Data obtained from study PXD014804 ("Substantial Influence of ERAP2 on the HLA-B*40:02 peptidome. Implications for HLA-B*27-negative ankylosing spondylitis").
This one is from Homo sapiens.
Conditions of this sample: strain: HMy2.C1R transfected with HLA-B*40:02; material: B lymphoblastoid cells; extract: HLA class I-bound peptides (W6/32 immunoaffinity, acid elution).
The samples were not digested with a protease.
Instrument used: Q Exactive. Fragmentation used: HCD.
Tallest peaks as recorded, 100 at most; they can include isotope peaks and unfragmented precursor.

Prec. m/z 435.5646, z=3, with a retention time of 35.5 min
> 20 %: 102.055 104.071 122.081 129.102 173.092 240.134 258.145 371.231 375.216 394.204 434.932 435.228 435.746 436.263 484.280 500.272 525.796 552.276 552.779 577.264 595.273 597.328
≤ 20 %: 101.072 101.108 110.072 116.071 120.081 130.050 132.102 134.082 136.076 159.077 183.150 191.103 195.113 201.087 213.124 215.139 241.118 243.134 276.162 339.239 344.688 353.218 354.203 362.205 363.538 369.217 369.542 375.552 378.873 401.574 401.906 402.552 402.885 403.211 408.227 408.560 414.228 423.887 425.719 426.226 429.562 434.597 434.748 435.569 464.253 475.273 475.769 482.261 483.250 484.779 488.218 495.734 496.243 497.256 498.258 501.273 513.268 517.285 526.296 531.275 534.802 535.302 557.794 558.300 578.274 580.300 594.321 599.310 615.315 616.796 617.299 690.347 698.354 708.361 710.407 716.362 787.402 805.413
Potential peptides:
1) KELEPLKEM(+15.99)TA (prob. 0.99)
PTMs: oxidation on M9
Elemental formula: C56H97N13O20S
Error: +2.0 ppm
Backbone bonds with an ion: 7 of 10
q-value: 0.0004
Protein's organism: Homo sapiens
Precursor neutral mass: 1303.672 Da
Residues the ladder does not order: K1-E2, K7-E8, T10-A11
Marked peaks: 101.108 (a1) | 102.055 (imm(E)) | 173.092 (y2-H2O) | 191.103 (y2) | 240.134 (b2-H2O) | 241.118 (b2-NH3) | 258.145 (b2) | 339.239 (internal PLK) | 353.218 (b3-H2O) | 354.203 (b3-NH3) | 371.231 (b3) | 394.204 (y7-H2O^2) | 403.211 (y7^2) | 429.562 (prec-H2O^3) | 475.273 (b8-H2O^2) | 475.769 (b8-NH3^2) | 482.261 (b4-H2O) | 483.250 (b4-NH3) | 484.280 (b8^2) | 484.779 (b8^2 isotope) | 500.272 (b4) | 501.273 (b4 isotope) | 531.275 (y5-CH4SO) | 557.794 (b9^2) | 558.300 (b9^2 isotope) | 577.264 (y5-H2O) | 580.300 (b5-NH3) | 595.273 (y5) | 597.328 (b5) | 599.310 (b10-H2O^2) | 615.315 (internal PLKEM(+15.99)) | 690.347 (y6-H2O) | 708.361 (y6) | 710.407 (b6) | 716.362 (internal PLKEM(+15.99)T) | 787.402 (y7-H2O) | 805.413 (y7)